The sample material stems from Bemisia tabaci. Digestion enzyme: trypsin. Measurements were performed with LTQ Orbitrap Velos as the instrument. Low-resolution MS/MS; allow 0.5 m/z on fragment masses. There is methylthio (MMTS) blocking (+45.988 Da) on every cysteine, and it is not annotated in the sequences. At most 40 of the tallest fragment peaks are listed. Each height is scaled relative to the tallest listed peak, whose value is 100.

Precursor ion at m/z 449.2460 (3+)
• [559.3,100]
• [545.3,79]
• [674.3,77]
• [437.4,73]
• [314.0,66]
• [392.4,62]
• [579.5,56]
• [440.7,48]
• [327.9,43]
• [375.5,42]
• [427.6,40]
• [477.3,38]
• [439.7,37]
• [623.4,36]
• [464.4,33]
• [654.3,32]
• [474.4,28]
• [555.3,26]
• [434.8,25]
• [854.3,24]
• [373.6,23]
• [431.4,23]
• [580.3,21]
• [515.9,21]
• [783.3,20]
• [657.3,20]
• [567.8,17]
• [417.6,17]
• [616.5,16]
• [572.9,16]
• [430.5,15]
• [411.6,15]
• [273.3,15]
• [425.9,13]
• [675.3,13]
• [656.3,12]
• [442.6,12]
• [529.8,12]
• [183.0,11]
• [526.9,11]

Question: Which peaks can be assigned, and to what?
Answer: 375.5 (y3 +VEK) | 474.4 (y4 +V) | 545.3 (y5 +A) | 273.3 (y5^2+) | 674.3 (y6 +E) | 515.9 (y9^2+ +EKV) | 559.3 (y10^2+ +S) | 373.6 (y10^3+) | 555.3 (b5-H2O) | 783.3 (b7-H2O) | 392.4 (b7-H2O^2+) | 526.9 (b10-H2O^2+) | 675.3 (y6 M+1)

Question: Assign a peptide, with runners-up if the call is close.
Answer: EVSEKVEAVVEK (firm)

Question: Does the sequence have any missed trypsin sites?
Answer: Uncut after K5; total 1.

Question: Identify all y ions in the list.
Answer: y3, y4, y5, y6, y9 and y10.

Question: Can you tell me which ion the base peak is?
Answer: The peak at m/z 559.3 is assigned to y10^2+, which represents the last 10 residues (SEKVEAVVEK), charge 2+.